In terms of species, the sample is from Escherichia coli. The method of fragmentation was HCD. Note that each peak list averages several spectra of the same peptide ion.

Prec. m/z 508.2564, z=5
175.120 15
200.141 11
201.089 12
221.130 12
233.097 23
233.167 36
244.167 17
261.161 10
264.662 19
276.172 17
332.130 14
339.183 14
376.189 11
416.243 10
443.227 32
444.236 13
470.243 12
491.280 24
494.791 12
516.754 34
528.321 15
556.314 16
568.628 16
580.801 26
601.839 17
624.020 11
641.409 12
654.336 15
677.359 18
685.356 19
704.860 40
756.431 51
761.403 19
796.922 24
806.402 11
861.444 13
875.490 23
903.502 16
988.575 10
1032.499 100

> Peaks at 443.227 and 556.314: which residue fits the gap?
With a residue mass of 113.084, leucine or isoleucine (L/I) matches the gap of 113.087.

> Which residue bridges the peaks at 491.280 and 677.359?
For a gap of 186.079, the match is tryptophan (W), with residue mass 186.079.

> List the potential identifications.
AKQDLEMEALTFKPEEWGMKR, confident

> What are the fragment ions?
1032.499: y8
704.860: y11++
516.754: y8++
443.227: b4
580.801: y9++
491.280: y4
796.922: y13++
761.403: y12++
685.356: b6
677.359: y5
276.172: internal-FK
556.314: b5
528.321: a5
654.336: y10++
175.120: y1
339.183: y5++
332.130: internal-MEA
444.236: b4 13C
861.444: y14++
470.243: y11+++
201.089: internal-EA
200.141: b2
806.402: y6
416.243: y3-H2O

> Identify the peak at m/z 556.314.
The annotation at m/z 556.314 is b5, which stands for the first 5 residues (AKQDL), charge 1+.